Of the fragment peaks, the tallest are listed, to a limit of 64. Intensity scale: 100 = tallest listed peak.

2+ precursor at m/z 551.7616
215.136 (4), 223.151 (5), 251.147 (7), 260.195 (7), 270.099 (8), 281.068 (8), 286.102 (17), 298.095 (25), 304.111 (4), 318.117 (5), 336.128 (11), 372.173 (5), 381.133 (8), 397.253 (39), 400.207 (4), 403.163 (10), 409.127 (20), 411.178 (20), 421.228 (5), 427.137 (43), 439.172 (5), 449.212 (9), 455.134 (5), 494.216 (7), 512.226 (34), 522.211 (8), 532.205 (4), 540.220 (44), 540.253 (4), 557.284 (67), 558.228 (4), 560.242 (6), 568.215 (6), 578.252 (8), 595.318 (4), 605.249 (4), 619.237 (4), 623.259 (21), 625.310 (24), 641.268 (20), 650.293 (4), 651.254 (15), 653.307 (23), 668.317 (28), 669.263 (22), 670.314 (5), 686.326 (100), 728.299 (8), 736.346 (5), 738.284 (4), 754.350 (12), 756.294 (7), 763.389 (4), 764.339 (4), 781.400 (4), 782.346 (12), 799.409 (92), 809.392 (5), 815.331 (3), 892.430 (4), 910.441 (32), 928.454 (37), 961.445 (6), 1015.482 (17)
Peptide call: SSELEC[Carbamidomethyl]HLK (confidence 0.99)
PTMs: carbamidomethylation on C6 | Molecular formula: C45H75N13O17S | Calculated mass: 1101.5125 Da | Precursor error: -3.5 ppm | Explained intensity: 64% | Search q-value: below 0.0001 | Precursor neutral mass: 1101.509 Da | Order not fixed by the main ion series: L8-K9
Fragment annotation:
260.20: y2
397.25: y3
557.28: y4
686.33: y5
799.41: y6
400.21: y6++
928.45: y7
1015.48: y8
304.11: b3
540.25: y4-NH3
668.32: y5-H2O
781.40: y6-H2O
910.44: y7-H2O
286.10: b3-H2O
251.15: int(HL)
270.10: int(C[Carbamidomethyl]H-CO)
298.10: int(C[Carbamidomethyl]H)
372.17: int(ELE)
403.16: int(LEC[Carbamidomethyl])
409.13: int(EC[Carbamidomethyl]H-H2O)
411.18: int(C[Carbamidomethyl]HL)
427.14: int(EC[Carbamidomethyl]H)
532.21: int(ELEC[Carbamidomethyl])
540.22: int(LEC[Carbamidomethyl]H)

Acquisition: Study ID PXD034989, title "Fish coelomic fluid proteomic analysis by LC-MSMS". Enzyme: trypsin. Spectra were acquired on timsTOF Pro.